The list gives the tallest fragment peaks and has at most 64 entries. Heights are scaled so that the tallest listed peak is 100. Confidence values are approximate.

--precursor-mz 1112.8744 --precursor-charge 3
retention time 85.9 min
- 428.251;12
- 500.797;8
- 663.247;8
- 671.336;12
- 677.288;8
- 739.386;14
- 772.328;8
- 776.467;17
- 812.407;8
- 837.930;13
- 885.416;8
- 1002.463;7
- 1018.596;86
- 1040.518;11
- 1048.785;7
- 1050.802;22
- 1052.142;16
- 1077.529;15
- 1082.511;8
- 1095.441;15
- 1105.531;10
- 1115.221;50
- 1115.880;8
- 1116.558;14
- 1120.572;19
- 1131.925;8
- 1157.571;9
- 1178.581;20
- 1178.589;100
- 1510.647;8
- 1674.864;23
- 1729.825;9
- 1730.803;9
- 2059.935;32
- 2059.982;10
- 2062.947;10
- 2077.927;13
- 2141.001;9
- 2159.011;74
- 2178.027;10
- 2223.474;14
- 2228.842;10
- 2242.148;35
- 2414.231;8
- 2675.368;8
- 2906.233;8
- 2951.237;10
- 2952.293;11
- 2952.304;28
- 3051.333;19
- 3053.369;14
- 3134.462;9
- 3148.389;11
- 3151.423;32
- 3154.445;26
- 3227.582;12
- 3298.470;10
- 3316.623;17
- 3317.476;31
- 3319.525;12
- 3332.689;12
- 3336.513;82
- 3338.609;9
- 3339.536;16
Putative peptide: MNDTSNPYATPASALQPTQAVPPVIGDYDFR
Conf.: highly likely, 90%
Next best: none
Modified residues: none | Mass error: +7.3 ppm | Share of listed intensity explained: 21% | Order taken from the database: M1-N6, P7-Y8, A9-T10, P11-Q16, P17-A20, P22-V24, G26-R31
Peak annotations:
mz,ion
2159.011,b21
2242.148,y21
2059.935,b20
1674.864,y15
1178.581,y10
1095.441,b10
837.930,y15^2
2141.001,b21-H2O
663.247,b6
2414.231,y23
885.416,y7
772.328,y6

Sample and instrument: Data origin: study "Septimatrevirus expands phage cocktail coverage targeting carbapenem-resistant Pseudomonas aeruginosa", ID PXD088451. Proteins were cut into peptides with trypsin. The instrument used was timsTOF HT.